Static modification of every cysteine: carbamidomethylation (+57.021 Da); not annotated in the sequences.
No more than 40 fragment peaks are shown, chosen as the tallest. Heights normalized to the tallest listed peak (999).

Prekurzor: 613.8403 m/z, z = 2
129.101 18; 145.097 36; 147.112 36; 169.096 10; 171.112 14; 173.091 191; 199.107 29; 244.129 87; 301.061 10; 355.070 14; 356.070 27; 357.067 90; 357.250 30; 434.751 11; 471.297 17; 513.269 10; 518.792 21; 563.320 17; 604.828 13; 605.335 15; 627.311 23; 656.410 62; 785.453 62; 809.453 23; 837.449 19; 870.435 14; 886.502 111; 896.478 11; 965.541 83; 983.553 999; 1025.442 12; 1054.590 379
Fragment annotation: {"y1": 147.11, "y3": 357.25, "y4": 471.30, "y6": 656.41, "y7": 785.45, "y8": 886.50, "y9": 983.55, "y10": 1054.59, "y11++": 563.32, "b2": 173.09, "b3": 244.13, "b9": 870.44, "y1-H2O": 129.10, "y8-H2O++": 434.75, "y9-H2O": 965.54, "y10-H2O++": 518.79, "a2": 145.10, "parent-H2O++": 604.83, "parent-NH3++": 605.34, "internal AP": 169.10, "internal PT-CO": 171.11, "internal PT": 199.11, "internal PTEGK": 513.27, "internal PTEGKN": 627.31}
Match: TAAPTEGKNPLK
Estimated confidence: high, 99%
Next best: none
Calculated monoisotopic mass: 1225.6667 Da; Matched intensity: 92%; Cleavages seen: 9 of 11; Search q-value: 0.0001; Source protein: RNA-binding protein 15 (Rbm15, Q0VBL3); Location: 734-745; Observed mass: 1225.666 Da; Order not fixed by the main ion series: G7-K8, P10-L11

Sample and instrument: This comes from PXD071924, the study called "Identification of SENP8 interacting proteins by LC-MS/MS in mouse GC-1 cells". Taxon: Mus musculus. The enzyme used for digestion was trypsin. The mass spectrometer was Orbitrap Fusion Lumos. Multiply charged fragments may be listed at their singly charged m/z, since the data were charge-deconvoluted.